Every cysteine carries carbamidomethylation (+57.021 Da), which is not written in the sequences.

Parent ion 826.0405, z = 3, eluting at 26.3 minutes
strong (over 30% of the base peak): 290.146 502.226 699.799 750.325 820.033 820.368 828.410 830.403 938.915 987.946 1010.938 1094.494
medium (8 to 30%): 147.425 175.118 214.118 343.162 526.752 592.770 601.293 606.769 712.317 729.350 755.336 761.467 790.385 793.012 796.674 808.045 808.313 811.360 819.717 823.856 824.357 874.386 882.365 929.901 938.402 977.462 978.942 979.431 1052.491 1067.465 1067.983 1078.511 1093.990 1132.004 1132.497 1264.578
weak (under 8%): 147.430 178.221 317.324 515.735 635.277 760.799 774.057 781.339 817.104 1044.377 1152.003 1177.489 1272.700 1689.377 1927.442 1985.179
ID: VNEIKEDSHCGETFTQVPDDR
Estimated confidence: 99%
Modifications: only the fixed ones
Formula: C102H158N30O40S
Calculated mass: 2475.0972 Da
Bonds covered: 18 of 20
Precursor neutral mass: 2475.100 Da
Order taken from the database: K5-E6, P18-D19
Fragment matches:
y1+: 175.12
y2+: 290.15
y4+: 502.23
y5+: 601.29
y6+: 729.35
y7+: 830.40
y8+: 977.46
y9+: 1078.51
y11+: 1264.58
y13++: 781.34
y15++: 882.37
y17++: 1010.94
y18++: 1067.47
y19++: 1132.00
y20+++: 793.01
b2+: 214.12
b3+: 343.16
b7+: 828.41
b9+: 1052.49
b9++: 526.75
b10++: 606.77
b11++: 635.28
b12++: 699.80
b13++: 750.33
b14++: 823.86
b15++: 874.39
b16++: 938.40
b17++: 987.95
b19++: 1093.99
y6-NH3+: 712.32
b16-NH3++: 929.90
b17-H2O++: 978.94
b17-NH3++: 979.43
p-H2O+++: 820.03
p-NH3+++: 820.37
b14++ iso1: 824.36
b19++ iso1: 1094.49
y19++ iso1: 1132.50

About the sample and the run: The sample: run type: standard. Fragmented by HCD. The peptides are synthetic standards.